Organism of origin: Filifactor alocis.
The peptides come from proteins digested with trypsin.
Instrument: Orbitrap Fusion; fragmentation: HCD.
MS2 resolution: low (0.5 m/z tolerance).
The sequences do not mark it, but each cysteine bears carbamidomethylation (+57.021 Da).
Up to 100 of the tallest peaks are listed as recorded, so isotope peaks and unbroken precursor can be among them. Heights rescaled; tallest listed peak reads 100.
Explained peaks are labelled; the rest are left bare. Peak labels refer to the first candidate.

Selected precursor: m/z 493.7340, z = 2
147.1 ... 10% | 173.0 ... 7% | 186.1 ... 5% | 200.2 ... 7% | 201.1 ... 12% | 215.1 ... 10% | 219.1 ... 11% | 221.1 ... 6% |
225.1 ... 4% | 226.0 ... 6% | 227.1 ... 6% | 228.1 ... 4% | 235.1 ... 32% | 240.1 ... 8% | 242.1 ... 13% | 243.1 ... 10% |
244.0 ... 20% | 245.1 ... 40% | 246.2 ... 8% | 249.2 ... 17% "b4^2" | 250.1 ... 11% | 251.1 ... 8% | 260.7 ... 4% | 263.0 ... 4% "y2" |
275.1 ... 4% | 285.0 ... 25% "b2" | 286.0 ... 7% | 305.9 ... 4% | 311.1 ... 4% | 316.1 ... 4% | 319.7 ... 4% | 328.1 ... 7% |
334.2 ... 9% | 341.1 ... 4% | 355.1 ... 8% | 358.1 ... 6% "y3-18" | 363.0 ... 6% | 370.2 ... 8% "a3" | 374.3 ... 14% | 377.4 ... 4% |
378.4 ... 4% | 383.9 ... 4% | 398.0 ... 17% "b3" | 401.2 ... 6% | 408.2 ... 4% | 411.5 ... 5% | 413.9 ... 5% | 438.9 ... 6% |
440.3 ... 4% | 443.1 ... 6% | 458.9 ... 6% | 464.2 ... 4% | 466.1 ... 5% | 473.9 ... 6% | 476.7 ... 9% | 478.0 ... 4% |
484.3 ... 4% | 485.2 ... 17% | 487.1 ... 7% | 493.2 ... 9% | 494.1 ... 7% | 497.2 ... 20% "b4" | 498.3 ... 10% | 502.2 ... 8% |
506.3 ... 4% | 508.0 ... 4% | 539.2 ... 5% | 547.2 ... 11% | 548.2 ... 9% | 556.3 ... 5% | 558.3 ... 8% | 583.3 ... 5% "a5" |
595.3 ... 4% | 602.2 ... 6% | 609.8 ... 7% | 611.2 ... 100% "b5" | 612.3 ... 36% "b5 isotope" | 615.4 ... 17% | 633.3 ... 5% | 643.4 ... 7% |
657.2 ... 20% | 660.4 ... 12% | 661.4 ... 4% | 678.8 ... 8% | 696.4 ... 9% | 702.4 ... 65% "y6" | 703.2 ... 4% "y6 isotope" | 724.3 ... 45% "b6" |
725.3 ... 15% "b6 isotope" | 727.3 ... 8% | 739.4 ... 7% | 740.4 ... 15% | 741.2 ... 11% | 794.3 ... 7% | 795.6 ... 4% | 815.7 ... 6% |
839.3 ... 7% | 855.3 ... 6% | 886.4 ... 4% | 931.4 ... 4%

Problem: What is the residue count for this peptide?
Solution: 8 amino acid residues.

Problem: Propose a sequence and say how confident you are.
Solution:
#1 HM[Oxidation]IVNIED, very likely

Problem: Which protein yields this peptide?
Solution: Small ribosomal subunit protein bS6 (rpsF, D6GT01), residues 88 to 95.

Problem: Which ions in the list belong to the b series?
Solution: b2, b3, b4, b5 and b6.

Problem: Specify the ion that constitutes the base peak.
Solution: m/z 611.2 is assigned as b5, that is, the first 5 residues (HMIVN), charge 1+.